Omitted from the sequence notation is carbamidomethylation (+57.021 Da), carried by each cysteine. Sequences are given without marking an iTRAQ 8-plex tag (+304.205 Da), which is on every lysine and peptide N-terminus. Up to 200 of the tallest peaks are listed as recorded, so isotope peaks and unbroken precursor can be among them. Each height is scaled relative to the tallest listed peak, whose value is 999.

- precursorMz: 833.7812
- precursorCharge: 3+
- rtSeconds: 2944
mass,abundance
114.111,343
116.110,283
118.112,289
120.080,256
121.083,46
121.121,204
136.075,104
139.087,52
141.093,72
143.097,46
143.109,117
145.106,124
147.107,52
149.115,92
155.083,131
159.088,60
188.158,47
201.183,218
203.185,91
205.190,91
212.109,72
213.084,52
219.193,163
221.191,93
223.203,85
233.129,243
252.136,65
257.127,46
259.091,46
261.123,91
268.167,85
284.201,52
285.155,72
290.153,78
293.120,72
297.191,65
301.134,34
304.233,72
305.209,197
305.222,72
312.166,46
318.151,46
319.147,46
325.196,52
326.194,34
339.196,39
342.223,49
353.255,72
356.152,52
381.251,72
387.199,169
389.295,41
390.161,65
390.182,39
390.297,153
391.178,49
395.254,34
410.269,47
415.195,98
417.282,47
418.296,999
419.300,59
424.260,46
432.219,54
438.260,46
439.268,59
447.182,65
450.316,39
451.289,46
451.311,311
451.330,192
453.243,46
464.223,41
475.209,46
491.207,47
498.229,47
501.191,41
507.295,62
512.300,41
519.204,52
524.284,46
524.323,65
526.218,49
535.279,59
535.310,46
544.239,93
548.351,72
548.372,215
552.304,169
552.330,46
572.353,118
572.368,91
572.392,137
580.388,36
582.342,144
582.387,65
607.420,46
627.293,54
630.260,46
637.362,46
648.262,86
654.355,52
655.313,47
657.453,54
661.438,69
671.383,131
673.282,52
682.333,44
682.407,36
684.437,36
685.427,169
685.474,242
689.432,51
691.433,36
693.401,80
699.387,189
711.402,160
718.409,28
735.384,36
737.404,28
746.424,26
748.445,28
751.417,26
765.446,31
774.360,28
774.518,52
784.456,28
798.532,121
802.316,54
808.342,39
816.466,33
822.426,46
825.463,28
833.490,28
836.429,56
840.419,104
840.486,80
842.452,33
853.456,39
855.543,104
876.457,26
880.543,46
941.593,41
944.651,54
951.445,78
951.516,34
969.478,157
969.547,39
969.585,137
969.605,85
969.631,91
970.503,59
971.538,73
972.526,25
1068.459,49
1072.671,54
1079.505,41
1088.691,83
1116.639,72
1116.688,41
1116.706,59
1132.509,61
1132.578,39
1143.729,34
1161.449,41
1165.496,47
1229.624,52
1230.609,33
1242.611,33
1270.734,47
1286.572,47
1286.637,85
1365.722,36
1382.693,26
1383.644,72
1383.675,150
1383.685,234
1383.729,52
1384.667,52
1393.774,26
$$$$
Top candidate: LPGLLGNFPGPYEEEMK
Match confidence: 99%
Mods: only the fixed ones
Chemical formula: C101[13C]14H179N25[15N]2O32S
Calculated mass: 2498.3341 Da
Precursor mass error: -4.9 ppm
Backbone bonds with an ion: 11 of 16
Taxon: Felis catus
Observed mass: 2498.322 Da
Explained peaks:
- 114.11: reporter
- 116.11: reporter
- 118.11: reporter
- 121.12: reporter
- 136.08: immonium Y
- 252.14: int. PGP
- 268.17: int. PGL
- 285.16: int. LGN
- 381.25: int. PGLL
- 390.30: a1
- 415.20: int. PGPY
- 418.30: b1
- 419.30: b1 iso1
- 451.31: y1
- 519.20: int. PYEE
- 544.24: int. PGPYE
- 572.37: b3
- 673.28: int. PGPYEE
- 693.40: y3-H2O
- 711.40: y3
- 798.53: b5
- 822.43: y4-H2O
- 855.54: b6
- 969.48: y5
- 969.61: b7
- 1116.69: b8
- 1229.62: y7
- 1270.73: b10
- 1286.64: y8
- 1383.68: y9
- 1384.67: y9 iso1

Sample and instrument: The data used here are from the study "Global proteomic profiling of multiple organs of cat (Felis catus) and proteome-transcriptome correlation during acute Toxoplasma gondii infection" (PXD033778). Derived from Felis catus. Recorded for this sample: time: 7 days post-infection. The digestion used trypsin. Acquired on TripleTOF 5600.